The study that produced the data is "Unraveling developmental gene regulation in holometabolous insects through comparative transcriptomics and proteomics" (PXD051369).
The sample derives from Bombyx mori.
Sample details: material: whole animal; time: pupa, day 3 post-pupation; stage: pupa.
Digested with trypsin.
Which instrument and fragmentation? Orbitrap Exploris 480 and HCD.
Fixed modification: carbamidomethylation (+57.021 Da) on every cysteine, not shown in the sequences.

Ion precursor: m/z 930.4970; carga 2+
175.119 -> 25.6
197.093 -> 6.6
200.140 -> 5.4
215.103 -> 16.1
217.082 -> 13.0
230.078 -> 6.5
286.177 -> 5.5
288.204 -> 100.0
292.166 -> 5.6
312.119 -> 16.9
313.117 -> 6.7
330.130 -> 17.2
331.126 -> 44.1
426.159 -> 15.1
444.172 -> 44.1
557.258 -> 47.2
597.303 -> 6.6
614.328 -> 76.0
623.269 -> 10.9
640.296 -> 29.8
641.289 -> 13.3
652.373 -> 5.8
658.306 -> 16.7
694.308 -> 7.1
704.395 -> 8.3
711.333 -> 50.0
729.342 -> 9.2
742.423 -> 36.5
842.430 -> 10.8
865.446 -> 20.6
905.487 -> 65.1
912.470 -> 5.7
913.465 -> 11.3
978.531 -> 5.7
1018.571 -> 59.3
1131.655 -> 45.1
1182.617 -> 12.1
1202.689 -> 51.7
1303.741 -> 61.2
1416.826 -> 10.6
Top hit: [Acetyl]-ATDNLTALLYKPNDLR - 0.99
Modifications: acetylation on the N-terminus
Calculated mass: 1858.9789 Da
Error: +0.3 ppm
Explained intensity: 90%
Order not fixed by the main ion series: A1-T2, P12-D14
Peaks accounted for: y1 = 175.12; b2-H2O = 197.09; b2 = 215.10; int. TD = 217.08; int. DN = 230.08; int. LTA = 286.18; y2 = 288.20; int. YK = 292.17; b3-H2O = 312.12; int. TDN-H2O = 313.12; b3 = 330.13; int. TDN = 331.13; b4-H2O = 426.16; b4 = 444.17; b5 = 557.26; y5-NH3 = 597.30; y5 = 614.33; b6-H2O = 640.30; y11^2+ = 652.37; b6 = 658.31; b7-H2O = 711.33; b7 = 729.34; y6 = 742.42; b8 = 842.43; y7 = 905.49; y8 = 1018.57; y9 = 1131.66; y10 = 1202.69; y11 = 1303.74; y12 = 1416.83